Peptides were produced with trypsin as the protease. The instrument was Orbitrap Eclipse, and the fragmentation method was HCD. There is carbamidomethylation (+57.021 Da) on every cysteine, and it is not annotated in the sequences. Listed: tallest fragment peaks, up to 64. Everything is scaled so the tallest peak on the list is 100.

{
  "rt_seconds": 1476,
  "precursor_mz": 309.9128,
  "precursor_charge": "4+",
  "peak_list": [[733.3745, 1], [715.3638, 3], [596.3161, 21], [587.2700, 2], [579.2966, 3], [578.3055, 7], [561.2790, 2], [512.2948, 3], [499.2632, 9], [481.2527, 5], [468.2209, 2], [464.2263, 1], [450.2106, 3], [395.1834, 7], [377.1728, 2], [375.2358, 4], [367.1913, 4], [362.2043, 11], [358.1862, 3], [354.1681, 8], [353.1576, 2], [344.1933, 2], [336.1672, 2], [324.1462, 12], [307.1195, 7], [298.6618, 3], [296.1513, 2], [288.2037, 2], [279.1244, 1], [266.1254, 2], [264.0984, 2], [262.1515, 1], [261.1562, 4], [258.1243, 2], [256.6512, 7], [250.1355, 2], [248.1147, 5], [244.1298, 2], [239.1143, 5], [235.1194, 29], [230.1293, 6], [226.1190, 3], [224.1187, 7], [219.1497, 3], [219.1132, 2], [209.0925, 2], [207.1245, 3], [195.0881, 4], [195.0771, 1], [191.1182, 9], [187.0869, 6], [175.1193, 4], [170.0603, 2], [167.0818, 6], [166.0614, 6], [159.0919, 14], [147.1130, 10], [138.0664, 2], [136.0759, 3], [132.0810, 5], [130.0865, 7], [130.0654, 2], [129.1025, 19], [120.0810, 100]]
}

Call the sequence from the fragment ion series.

Precursor: m/z 309.9128; charge: 4+; neutral mass: 1235.622 Da.

y series read C-terminus first; origin at water plus a proton (19.018):
y1 147.1130: +128.0952 = K
y2 261.1562: +114.0432 = N
y3 362.2043: +101.0481 = T
y4 499.2632: +137.0589 = H
y5 596.3161: +97.0529 = P
y6 733.3745: +137.0584 = H
Subtract the last y ion from the whole peptide (MH+): 503.25 = unidentified residues

That gives [503.25]HPHTNK; these steps do not settle the rest.

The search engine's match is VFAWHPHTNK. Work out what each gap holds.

503.25 = VFAW (calculated 503.253)
Peptide mass: 1235.620 Da (calculated).

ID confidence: 99%
Fragment matches:
120.0810 → Imm-F
129.1025 → y(1)-H2O
130.0865 → y(1)-NH3
147.1130 → y(1)
159.0919 → Imm-W
191.1182 → int FA-CO
207.1245 → int HP-CO
219.1132 → int FA
219.1497 → a(2)
230.1293 → int AW-CO
235.1194 → int HP
239.1143 → int HT
244.1298 → y(2)-NH3
250.1355 → y(4)++
258.1243 → int AW
261.1562 → y(2)
296.1513 → int WH-CO
298.6618 → y(5)++
324.1462 → int WH
336.1672 → int PHT
344.1933 → y(3)-H2O
353.1576 → int HTN
358.1862 → y(6)-H2O++
362.2043 → y(3)
367.1913 → y(6)++
395.1834 → int AWH
450.2106 → int PHTN
481.2527 → y(4)-H2O
499.2632 → y(4)
578.3055 → y(5)-H2O
596.3161 → y(5)
715.3638 → y(6)-H2O
733.3745 → y(6)